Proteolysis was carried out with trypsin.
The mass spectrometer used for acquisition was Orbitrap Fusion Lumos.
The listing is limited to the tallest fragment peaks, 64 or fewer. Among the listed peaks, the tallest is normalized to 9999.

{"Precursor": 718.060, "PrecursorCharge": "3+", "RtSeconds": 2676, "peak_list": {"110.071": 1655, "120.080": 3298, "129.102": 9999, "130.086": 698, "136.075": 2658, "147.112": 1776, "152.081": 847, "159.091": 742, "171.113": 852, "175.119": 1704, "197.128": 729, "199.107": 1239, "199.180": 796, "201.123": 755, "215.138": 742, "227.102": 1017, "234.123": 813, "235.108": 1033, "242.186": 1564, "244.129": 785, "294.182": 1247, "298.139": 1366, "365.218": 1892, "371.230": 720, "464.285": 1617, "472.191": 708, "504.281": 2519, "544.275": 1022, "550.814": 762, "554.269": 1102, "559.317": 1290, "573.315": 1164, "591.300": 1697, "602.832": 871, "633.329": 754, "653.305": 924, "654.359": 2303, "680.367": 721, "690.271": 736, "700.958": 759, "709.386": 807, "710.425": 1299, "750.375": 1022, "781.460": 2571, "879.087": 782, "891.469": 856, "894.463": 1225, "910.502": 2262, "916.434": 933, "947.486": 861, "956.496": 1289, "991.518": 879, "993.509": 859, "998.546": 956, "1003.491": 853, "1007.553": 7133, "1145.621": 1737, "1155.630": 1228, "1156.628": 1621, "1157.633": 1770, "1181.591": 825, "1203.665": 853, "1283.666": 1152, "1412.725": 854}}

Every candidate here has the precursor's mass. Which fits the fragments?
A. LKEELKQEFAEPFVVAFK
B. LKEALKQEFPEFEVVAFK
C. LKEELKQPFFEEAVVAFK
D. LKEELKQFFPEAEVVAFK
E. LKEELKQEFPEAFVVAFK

LKEELKQEFPEAFVVAFK, option E. Counting the matched b and y ions gives 14 for A, 7 for B, 8 for C, 8 for D and 16 for E.

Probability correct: 0.99
What each peak is:
immonium F 120.080
y1-H2O 129.102
y1-NH3 130.086
y1 147.112
b2 242.186
y2 294.182
int(PEA) 298.139
y3 365.218
b3 371.230
y4 464.285
y9 2+ 504.281
int(PEAFV) 544.275
b9 2+ 573.315
y11-H2O 2+ 633.329
y17 3+ 680.367
y6 710.425
y7 781.460
y15 2+ 891.469
y8 910.502
y16-NH3 2+ 947.486
b8 998.546
y9 1007.553
b9 1145.621
y11 1283.666